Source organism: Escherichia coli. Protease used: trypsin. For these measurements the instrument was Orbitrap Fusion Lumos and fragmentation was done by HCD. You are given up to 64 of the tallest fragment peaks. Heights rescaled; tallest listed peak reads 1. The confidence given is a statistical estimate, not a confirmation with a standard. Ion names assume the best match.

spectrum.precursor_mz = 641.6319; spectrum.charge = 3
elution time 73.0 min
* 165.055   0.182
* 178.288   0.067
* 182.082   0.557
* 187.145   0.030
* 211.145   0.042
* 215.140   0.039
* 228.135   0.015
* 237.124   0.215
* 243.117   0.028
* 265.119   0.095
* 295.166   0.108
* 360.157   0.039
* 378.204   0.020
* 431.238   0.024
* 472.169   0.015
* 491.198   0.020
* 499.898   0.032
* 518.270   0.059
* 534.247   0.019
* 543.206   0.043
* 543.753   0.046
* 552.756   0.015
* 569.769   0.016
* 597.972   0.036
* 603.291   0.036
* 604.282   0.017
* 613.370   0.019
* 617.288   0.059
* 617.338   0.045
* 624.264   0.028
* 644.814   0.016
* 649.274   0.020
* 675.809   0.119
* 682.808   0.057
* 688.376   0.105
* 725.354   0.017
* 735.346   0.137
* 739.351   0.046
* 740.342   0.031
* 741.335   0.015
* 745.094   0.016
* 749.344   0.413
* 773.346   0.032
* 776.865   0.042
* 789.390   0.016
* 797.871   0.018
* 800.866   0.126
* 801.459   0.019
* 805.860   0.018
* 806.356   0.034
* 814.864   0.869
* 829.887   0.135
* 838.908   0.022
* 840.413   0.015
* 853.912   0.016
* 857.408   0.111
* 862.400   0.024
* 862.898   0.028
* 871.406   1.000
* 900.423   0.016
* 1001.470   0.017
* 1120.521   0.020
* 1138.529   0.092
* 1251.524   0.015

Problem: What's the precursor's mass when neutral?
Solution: Mass (neutral) 1921.874 Da, computed as (m/z − 1.00728) × 3.

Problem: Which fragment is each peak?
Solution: {"182.082": "y1 +Y", "295.166": "y2 +L", "773.346": "y13^2", "829.887": "y14^2 +L", "265.119": "b2 +TY", "378.204": "b3 +L", "900.423": "b8", "1001.470": "b9 +T", "1138.529": "b10 +H", "569.769": "b10^2", "675.809": "b12^2 +PD", "749.344": "b13^2 +F", "814.864": "b14^2 +M", "871.406": "b15^2 +L", "1120.521": "b10-H2O", "740.342": "b13-H2O^2", "805.860": "b14-H2O^2", "806.356": "b14-NH3^2", "862.400": "b15-H2O^2", "862.898": "b15-NH3^2", "237.124": "a2", "228.135": "internal-LN", "360.157": "internal-PDF", "491.198": "internal-PDFM", "604.282": "internal-PDFML"}

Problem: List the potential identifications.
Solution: TYLNGDHVTHPDFMLY (99%)

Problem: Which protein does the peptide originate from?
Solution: Glutathione S-transferase class-mu 26 kDa isozyme (P08515, Schistosoma japonicum), residues 141 to 156.

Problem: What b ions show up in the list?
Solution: b2, b3, b8, b9, b10, b12, b13, b14 and b15.

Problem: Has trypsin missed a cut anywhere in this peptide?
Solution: Zero missed sites.

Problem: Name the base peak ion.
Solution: m/z 871.406 is b15^2: the first 15 residues (TYLNGDHVTHPDFML), charge 2+.